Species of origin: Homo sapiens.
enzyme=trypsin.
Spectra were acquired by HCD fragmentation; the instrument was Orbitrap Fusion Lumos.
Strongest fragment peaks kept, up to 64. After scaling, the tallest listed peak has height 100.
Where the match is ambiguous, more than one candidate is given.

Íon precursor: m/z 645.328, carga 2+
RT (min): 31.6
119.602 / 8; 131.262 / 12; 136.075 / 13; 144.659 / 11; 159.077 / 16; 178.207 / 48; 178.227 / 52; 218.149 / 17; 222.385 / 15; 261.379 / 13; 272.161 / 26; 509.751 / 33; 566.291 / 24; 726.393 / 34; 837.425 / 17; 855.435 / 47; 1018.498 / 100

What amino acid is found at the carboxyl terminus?
It is lysine (K).

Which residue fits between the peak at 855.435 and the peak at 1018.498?
Observed 163.063, residue mass 163.063, matched to tyrosine (Y).

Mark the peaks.
y7: 1018.50
y6: 855.44
y5: 726.39
y7^2: 509.75
b3: 272.16
y8^2: 566.29
y6-18: 837.43
y2: 218.15
b2: 159.08
immonium Y: 136.08

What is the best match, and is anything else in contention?
TGIYEEK(gg)HAK (95%)

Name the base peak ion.
The peak at m/z 1018.498 is assigned to y7, which represents the last 7 residues (YEEKHAK), charge 1+.

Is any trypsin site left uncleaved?
It has none.

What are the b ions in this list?
b2 and b3.